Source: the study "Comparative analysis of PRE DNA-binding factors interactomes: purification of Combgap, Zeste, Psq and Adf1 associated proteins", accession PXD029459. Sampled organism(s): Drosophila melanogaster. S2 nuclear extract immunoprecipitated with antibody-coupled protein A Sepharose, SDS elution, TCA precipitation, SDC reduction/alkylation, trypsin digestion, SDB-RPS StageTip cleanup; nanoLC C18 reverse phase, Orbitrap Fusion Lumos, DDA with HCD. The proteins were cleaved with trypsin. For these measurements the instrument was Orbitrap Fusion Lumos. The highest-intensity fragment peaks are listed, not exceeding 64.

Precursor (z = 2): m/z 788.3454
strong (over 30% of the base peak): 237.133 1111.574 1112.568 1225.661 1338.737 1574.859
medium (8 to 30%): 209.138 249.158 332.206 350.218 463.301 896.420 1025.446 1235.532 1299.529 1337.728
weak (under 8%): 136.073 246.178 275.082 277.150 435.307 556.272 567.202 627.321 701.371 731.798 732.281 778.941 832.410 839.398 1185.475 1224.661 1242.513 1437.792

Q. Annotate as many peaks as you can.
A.
y2 +VK: 246.18
y4 +M(ox)Y: 556.27
y5 +A: 627.32
y7 +PD: 839.40
y8 +G: 896.42
y9 +E: 1025.45
y10 +C(cam): 1185.48
y11 +G: 1242.51
y12 +G: 1299.53
y13++ +Y: 731.80
b2 +IY: 277.15
y8-CH4SO: 832.41
y12-CH4SO: 1235.53
a2: 249.16
Imm-Y: 136.07

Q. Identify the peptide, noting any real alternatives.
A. IYGGC(cam)EGPDAM(ox)YVK
Chance of being right: 0.99

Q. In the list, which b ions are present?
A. b2.

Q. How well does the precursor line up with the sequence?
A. From the calculated m/z, 788.3445, an error of +1.1 ppm follows.

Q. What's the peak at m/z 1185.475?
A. m/z 1185.475 = y10; the last 10 residues (CEGPDAMYVK), charge 1+.